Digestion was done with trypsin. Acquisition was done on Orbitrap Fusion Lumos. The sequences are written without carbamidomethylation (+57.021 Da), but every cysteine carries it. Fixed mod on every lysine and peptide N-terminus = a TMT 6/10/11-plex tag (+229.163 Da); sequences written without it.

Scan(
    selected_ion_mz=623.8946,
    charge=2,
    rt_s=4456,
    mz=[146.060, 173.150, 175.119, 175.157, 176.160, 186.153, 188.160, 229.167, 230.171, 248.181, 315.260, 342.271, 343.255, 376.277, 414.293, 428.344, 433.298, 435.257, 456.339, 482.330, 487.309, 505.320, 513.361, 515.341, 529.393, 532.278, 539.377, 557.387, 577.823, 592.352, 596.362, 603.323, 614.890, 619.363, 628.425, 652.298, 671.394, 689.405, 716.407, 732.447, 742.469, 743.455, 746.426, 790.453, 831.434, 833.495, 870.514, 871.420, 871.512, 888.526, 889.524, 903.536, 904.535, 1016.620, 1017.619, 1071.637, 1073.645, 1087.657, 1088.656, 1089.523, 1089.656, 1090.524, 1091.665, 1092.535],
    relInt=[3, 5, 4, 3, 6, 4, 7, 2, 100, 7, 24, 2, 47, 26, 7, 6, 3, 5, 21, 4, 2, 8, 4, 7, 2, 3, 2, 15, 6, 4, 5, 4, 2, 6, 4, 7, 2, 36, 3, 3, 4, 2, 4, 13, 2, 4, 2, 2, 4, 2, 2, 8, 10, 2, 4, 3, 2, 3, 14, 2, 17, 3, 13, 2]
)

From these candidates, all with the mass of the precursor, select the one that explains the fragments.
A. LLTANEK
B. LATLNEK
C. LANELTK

LATLNEK, labeled B.

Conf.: 99%
Assignments: {"tag ion": 230.171, "a1": 315.260, "b1": 343.255, "y1": 376.277, "b2": 414.293, "y2-H2O": 487.309, "y2": 505.320, "b3": 515.341, "precursor-H2O 2+": 614.890, "y3": 619.363, "b4": 628.425, "y4": 732.447, "b5": 742.469, "y5": 833.495, "b6": 871.512, "y6": 904.535}